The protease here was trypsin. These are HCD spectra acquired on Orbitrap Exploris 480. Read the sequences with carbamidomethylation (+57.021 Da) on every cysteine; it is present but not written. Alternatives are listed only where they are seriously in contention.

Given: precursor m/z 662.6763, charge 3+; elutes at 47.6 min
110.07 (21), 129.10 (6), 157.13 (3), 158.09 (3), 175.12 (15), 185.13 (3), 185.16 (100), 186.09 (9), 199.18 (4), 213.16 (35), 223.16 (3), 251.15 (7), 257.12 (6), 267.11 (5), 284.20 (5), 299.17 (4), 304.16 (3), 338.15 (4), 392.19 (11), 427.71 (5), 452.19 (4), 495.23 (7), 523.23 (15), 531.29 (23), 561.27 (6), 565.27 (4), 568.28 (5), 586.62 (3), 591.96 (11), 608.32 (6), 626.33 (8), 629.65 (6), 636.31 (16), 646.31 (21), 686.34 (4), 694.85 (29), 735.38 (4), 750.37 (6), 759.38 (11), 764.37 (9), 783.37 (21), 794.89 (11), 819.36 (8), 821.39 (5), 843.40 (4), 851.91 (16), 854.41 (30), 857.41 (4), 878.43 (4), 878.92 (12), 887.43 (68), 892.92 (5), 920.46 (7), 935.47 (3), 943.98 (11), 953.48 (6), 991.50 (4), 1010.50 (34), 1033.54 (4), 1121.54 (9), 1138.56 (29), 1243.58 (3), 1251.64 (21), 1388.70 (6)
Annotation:
* 110.07 = Imm-H
* 157.13 = internal IA-CO
* 158.09 = y1-NH3
* 175.12 = y1
* 185.13 = internal IA
* 185.16 = a2
* 186.09 = internal AN
* 213.16 = b2
* 223.16 = internal HL-CO
* 251.15 = internal HL
* 257.12 = internal ANA
* 267.11 = internal EH
* 284.20 = b3
* 299.17 = internal IAN
* 304.16 = y2
* 338.15 = internal AEH
* 392.19 = y6 2+
* 427.71 = y7 2+
* 452.19 = internal NAEH
* 531.29 = y4
* 561.27 = y10-NH3 2+
* 568.28 = y15 3+
* 591.96 = y16 3+
* 626.33 = y11 2+
* 629.65 = y17 3+
* 646.31 = y5
* 686.34 = y12-NH3 2+
* 694.85 = y12 2+
* 735.38 = b7
* 750.37 = y13-H2O 2+
* 759.38 = y13 2+
* 783.37 = y6
* 794.89 = y14 2+
* 843.40 = y15-NH3 2+
* 851.91 = y15 2+
* 854.41 = y7
* 878.43 = y16-H2O 2+
* 878.92 = y16-NH3 2+
* 887.43 = y16 2+
* 935.47 = y8-H2O
* 943.98 = y17 2+
* 953.48 = y8
* 1010.50 = y9
* 1033.54 = b10
* 1121.54 = y10-NH3
* 1138.56 = y10
* 1251.64 = y11
* 1388.70 = y12
Suggested sequence: VIANAEHLQGVAHDNLER - 99%
Formula: C84H136N28O28
Monoisotopic mass: 1985.0079 Da
Intensity explained: 86%
Bond coverage: 16 of 17
Observed mass: 1985.007 Da